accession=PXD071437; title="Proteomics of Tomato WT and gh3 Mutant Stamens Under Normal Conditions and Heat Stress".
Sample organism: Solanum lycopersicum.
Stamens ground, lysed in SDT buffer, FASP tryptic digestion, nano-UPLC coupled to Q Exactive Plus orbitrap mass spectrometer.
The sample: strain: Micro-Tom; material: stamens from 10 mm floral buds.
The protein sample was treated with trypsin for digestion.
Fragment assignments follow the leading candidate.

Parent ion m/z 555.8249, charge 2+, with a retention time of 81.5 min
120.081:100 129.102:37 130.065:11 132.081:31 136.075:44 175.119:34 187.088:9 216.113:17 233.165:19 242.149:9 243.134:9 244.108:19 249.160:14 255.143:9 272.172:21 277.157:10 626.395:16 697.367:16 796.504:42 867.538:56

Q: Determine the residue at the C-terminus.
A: R = arginine.

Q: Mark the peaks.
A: y(1) +R (175.119), y(2) +P (272.172), y(5) +QLI (626.395), y(7) +GI (796.504), y(8) +A (867.538), b(2) +GW (244.108), y(2)-17 (255.143), a(2) (216.113), int. IQ (242.149)

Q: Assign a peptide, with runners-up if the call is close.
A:
- GWAGIQLIPR: 0.99

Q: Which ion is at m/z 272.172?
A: You are looking at y(2) at m/z 272.172, which corresponds to the last 2 residues (PR), charge 1+.

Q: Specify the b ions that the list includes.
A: b2.

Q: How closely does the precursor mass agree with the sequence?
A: The calculated m/z equals 555.8246; accordingly, the error equals +0.6 ppm.

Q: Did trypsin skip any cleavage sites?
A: No, none.